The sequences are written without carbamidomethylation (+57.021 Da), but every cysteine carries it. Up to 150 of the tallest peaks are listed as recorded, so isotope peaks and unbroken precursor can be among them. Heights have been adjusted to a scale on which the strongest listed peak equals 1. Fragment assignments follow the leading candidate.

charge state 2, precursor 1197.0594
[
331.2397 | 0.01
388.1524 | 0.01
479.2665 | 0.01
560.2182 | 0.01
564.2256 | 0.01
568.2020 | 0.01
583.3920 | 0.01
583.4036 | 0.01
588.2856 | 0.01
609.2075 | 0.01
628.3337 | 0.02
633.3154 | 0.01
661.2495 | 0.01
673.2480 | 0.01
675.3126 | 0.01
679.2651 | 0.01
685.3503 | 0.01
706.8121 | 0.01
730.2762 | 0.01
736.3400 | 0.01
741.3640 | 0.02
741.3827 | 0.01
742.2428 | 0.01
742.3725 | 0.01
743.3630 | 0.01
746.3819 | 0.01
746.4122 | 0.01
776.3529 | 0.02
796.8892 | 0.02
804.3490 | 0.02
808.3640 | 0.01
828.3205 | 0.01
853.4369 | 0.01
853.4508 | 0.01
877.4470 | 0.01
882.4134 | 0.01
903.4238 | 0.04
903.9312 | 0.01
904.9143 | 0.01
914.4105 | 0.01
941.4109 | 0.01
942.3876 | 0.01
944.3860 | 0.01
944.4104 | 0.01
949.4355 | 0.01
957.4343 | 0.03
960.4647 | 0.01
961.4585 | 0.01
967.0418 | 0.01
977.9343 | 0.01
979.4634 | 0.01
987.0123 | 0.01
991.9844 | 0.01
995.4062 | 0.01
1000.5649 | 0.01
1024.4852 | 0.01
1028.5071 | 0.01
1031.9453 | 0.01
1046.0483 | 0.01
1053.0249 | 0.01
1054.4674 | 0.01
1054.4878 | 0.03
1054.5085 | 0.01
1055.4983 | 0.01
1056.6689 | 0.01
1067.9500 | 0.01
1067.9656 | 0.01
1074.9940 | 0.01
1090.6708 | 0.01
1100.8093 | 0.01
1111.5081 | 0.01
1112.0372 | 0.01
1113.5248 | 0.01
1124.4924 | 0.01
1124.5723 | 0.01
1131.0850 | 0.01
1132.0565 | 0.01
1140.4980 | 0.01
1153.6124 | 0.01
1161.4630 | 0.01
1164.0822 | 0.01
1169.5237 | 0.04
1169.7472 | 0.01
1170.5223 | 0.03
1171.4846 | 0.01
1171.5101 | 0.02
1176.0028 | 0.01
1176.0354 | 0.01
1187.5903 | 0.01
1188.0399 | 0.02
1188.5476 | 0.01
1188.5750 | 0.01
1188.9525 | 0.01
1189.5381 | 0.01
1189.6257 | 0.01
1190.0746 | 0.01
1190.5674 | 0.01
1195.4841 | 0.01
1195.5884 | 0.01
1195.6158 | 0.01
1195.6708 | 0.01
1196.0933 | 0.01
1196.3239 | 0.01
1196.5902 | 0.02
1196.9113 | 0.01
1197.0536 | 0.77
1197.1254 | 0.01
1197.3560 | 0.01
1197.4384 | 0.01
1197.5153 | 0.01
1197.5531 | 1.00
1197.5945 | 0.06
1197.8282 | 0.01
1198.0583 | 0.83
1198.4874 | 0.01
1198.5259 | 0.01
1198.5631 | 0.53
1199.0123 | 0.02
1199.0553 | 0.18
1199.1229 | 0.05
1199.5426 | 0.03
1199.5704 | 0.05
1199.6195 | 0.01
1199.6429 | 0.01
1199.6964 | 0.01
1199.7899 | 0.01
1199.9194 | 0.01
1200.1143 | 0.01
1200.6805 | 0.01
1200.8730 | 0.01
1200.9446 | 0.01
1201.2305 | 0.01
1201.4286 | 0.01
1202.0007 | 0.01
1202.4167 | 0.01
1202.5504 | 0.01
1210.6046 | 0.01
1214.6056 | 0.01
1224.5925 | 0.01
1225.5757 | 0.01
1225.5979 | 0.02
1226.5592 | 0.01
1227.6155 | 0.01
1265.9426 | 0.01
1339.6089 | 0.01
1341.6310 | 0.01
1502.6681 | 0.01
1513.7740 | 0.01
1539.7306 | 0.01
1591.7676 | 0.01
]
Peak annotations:
331.2397  y3
675.3126  b6
741.3640  y6
742.3725  y6 M+1
776.3529  a7
804.3490  b7
903.4238  y16++
903.9312  y16++ M+1
941.4109  b8
957.4343  y8
1031.9453  b18++
1054.4674  y9-H2O
1054.4878  b9
1055.4983  b9 M+1
1074.9940  y19++
1111.5081  b10
1140.4980  y20++
1169.5237  y10
1170.5223  y10 M+1
1188.0399  precursor-H2O++
1188.5476  precursor-H2O++ M+1
1197.0536  precursor++
1224.5925  b11
1225.5979  b11 M+1
1339.6089  y12
Sequence: LMDLDSEHLGIPDTDYSCAIK
Estimated confidence: confident, 99%
Mods: only the fixed ones
Molecular formula: C102H161N25O37S2
Theoretical neutral mass: 2392.0927 Da
Precursor error: +4.8 ppm
Matched intensity: 24%
Bonds covered: 12 of 20
Stretches of unproven order: D3-D5, P12-D13, T14-D15, Y16-C18, A19-K21

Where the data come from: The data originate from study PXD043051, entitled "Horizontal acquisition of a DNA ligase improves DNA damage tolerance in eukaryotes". The sample material stems from Adineta vaga. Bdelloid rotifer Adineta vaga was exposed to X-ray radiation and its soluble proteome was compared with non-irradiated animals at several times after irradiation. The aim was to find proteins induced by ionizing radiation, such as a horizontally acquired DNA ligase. Sample details: material: whole animal soluble protein extract. Proteins were digested with trypsin. Mass spectrometer used: timsTOF Pro.